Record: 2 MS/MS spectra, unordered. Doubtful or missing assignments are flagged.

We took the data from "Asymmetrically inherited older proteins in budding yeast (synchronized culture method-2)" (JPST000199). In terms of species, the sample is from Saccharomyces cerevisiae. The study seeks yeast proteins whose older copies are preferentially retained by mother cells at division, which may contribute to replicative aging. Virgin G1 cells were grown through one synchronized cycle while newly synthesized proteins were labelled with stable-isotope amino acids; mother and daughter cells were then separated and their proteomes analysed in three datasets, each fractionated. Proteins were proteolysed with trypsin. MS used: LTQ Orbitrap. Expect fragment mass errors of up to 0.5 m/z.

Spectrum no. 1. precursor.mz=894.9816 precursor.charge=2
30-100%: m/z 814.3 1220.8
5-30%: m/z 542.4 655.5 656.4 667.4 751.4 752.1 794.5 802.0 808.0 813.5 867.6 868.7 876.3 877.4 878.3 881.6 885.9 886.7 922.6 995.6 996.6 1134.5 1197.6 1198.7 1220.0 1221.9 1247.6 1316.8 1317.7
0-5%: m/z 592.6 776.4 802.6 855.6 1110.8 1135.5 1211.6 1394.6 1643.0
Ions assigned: {"y4": 542.4, "y5 +I": 655.5, "y7 +PD": 867.6, "y11": 1316.8, "y13 2+ +GQ": 751.4, "y14 2+ +T": 802.0, "b8": 922.6, "b10 +PD": 1134.5, "b11 +I": 1247.6, "b12 +F": 1394.6, "p-H2O 2+": 885.9, "y7 13C": 868.7, "b10 13C": 1135.5, "y11 13C": 1317.7}
Match: WTGQLSDK(+6.02)PDIFLEK(+6.02)
Confidence in the match: almost certain
Precursor error: -0.6 ppm
Bond coverage: 7 of 14
Protein's organism: Saccharomyces cerevisiae

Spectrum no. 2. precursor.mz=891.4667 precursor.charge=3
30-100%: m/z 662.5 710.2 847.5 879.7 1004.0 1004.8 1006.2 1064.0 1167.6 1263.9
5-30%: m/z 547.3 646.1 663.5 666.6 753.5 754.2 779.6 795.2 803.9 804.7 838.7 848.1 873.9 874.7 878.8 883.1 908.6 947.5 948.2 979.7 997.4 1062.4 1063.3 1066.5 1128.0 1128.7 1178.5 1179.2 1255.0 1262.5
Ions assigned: -
Match: not identified